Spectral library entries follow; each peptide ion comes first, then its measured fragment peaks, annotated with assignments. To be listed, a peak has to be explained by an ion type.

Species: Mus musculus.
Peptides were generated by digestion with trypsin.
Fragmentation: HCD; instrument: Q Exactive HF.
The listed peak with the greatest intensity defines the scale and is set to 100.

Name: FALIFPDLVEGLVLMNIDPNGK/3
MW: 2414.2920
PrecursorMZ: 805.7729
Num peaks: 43
104.053 6 immonium M
120.081 16 immonium F
147.113 4 y(1)+
185.164 5 int LV-CO
191.118 10 a(2)+
199.180 6 int LI-CO
204.134 8 y(2)+
212.103 5 int PN
213.086 7 int PD
213.159 5 int LV
219.113 41 b(2)+
227.176 4 int LI
229.119 3 int DL
246.090 6 int MN
318.177 6 y(3)+
326.171 14 int PDL
332.196 42 b(3)+
359.176 5 int LMN
360.156 4 int FPD
398.203 14 y(4)-NH3+
415.230 100 y(4)+
417.287 9 a(4)+
425.239 8 int PDLV
445.285 14 b(4)+
473.238 4 int IFPD
512.246 3 y(5)-H2O+
513.233 3 y(5)-NH3+
530.257 28 y(5)+
554.282 10 int PDLVE
564.351 4 a(5)+
592.351 9 b(5)+
643.340 11 y(6)+
740.358 6 y(7)-NH3+
757.383 34 y(7)+
888.423 37 y(8)+
917.509 7 b(8)+
986.007 3 y(18)++
1001.505 32 y(9)+
1016.573 4 b(9)+
1100.575 13 y(10)+
1202.647 15 b(11)+
1270.683 6 y(12)+
1315.735 6 b(12)+
Probability: 99%

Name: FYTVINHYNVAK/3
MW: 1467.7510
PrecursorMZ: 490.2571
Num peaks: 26
110.072 9 immonium H
120.081 100 immonium F
129.102 20 y(1)-H2O+
130.086 14 y(1)-NH3+
136.076 65 immonium Y
147.113 24 y(1)+
201.123 18 y(2)-NH3+
218.150 10 y(2)+
237.123 20 int YT-CO
247.107 3 int YT-H2O
265.118 10 int YT
283.144 35 a(2)+
311.139 4 b(2)+
365.192 3 int INH
366.193 4 y(6)++
423.215 6 y(7)++
431.262 5 y(4)+
471.245 4 y(8)-NH3++
479.758 9 y(8)++
579.816 9 y(10)++
594.324 10 y(5)+
661.347 3 y(11)++
731.379 6 y(6)+
845.423 11 y(7)+
941.489 5 y(8)-NH3+
958.506 9 y(8)+
Probability: 99%